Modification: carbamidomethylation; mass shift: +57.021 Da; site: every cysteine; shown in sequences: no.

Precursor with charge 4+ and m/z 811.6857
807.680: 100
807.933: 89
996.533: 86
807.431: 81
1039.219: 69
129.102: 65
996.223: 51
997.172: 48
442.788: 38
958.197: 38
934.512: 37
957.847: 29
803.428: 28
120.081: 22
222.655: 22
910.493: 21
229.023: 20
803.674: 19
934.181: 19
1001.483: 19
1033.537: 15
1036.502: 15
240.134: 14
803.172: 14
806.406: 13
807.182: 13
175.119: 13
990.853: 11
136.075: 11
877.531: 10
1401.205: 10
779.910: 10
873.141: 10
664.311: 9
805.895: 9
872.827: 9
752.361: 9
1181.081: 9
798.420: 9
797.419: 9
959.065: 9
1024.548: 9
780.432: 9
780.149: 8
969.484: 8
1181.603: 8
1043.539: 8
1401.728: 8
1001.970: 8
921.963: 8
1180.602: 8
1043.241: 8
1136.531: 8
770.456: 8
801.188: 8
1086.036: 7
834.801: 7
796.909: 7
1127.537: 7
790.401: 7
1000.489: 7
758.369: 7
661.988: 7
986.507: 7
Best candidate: KEDAANNYARGHYTIGKEIIDLVLDRIR
ID confidence: strong, 90%
Other possibilities: none in contention
PTMs: none; Elemental formula: C142H231N43O44; Precursor error: -0.7 ppm; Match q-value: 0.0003; Observed mass: 3242.714 Da; Order taken from the database: E2-D3, N6-H12, T14-I15, G16-D21, L22-D25, R26-I27
Annotation:
807.680: 100 (precursor-NH3++++ isotope)
807.933: 89 (precursor-NH3++++ 2nd isotope)
996.533: 86 (none)
807.431: 81 (precursor-NH3++++)
1039.219: 69 (y27+++)
129.102: 65 (none)
996.223: 51 (none)
997.172: 48 (none)
442.788: 38 (y7++)
958.197: 38 (none)
934.512: 37 (y24+++ isotope)
957.847: 29 (y25+++)
803.428: 28 (none)
120.081: 22 (none)
222.655: 22 (y3++)
910.493: 21 (y23+++)
229.023: 20 (none)
803.674: 19 (none)
934.181: 19 (y24+++)
1001.483: 19 (b18-NH3++)
1033.537: 15 (none)
1036.502: 15 (none)
240.134: 14 (b2-H2O+)
803.172: 14 (none)
806.406: 13 (none)
807.182: 13 (precursor-H2O++++)
175.119: 13 (y1+)
990.853: 11 (none)
136.075: 11 (Y immonium)
877.531: 10 (y15++)
1401.205: 10 (none)
779.910: 10 (none)
873.141: 10 (none)
664.311: 9 (b12++)
805.895: 9 (none)
872.827: 9 (none)
752.361: 9 (none)
1181.081: 9 (none)
798.420: 9 (none)
797.419: 9 (none)
959.065: 9 (y16++)
1024.548: 9 (none)
780.432: 9 (none)
780.149: 8 (none)
969.484: 8 (none)
1181.603: 8 (none)
1043.539: 8 (none)
1401.728: 8 (none)
1001.970: 8 (none)
921.963: 8 (none)
1180.602: 8 (b21++)
1043.241: 8 (none)
1136.531: 8 (none)
770.456: 8 (y13++)
801.188: 8 (none)
1086.036: 7 (none)
834.801: 7 (none)
796.909: 7 (none)
1127.537: 7 (none)
790.401: 7 (none)
1000.489: 7 (none)
758.369: 7 (none)
661.988: 7 (none)
986.507: 7 (none)

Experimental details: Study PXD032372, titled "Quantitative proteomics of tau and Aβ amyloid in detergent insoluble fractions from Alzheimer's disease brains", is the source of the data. The sample is from Homo sapiens. Experimental condition: material: frontal cortex; clinical group: Alzheimer's disease. The enzyme used for digestion was Lys-N. Measured on Orbitrap Eclipse (HCD).